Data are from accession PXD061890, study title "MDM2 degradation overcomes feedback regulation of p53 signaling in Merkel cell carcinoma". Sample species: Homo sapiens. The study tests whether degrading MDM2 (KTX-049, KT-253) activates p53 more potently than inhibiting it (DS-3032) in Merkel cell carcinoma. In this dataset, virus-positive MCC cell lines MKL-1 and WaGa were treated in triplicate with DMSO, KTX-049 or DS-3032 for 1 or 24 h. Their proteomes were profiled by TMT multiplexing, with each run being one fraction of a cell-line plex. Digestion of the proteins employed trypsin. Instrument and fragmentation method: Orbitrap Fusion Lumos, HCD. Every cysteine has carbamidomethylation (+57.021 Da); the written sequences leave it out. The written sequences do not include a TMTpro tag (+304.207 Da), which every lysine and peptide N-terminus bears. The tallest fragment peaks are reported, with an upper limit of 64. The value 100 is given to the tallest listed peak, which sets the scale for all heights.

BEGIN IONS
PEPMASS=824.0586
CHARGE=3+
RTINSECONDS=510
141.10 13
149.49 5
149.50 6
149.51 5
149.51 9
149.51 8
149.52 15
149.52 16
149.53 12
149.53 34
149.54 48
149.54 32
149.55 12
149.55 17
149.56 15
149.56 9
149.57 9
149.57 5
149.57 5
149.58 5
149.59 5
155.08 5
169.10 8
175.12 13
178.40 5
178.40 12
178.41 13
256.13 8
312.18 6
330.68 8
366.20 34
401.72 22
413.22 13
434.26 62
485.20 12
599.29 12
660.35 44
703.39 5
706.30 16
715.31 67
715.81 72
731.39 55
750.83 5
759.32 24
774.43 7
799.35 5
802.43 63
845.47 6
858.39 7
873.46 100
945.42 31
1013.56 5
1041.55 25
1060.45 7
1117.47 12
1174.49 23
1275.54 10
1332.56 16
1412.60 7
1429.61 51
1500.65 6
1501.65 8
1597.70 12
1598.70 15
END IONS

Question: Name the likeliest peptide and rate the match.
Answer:
1. EPEAAAPAPGTGGDSVCGETHR, probability 0.99

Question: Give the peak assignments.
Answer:
* 141.10 = AP-CO internal
* 155.08 = PG internal
* 169.10 = AP internal
* 175.12 = y1
* 256.13 = PGT internal
* 312.18 = y2
* 413.22 = y3
* 434.26 = b1
* 485.20 = PGTGGD internal
* 599.29 = y5
* 660.35 = b3
* 703.39 = a4
* 706.30 = y14-H2O^2+
* 715.31 = y14^2+
* 715.81 = y14^2+ M+1
* 731.39 = b4
* 750.83 = y15^2+
* 759.32 = y6
* 774.43 = a5
* 799.35 = y16^2+
* 802.43 = b5
* 845.47 = a6
* 858.39 = y7
* 873.46 = b6
* 945.42 = y8
* 1013.56 = a8
* 1041.55 = b8
* 1060.45 = y9
* 1117.47 = y10
* 1174.49 = y11
* 1275.54 = y12
* 1332.56 = y13
* 1412.60 = y14-NH3
* 1429.61 = y14
* 1500.65 = y15
* 1501.65 = y15 M+1
* 1597.70 = y16
* 1598.70 = y16 M+1

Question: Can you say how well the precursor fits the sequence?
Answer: The m/z should be 824.0578 in theory, so the error is +1.0 ppm.

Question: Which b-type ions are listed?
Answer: b1, b3, b4, b5, b6 and b8.

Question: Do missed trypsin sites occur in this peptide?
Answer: No.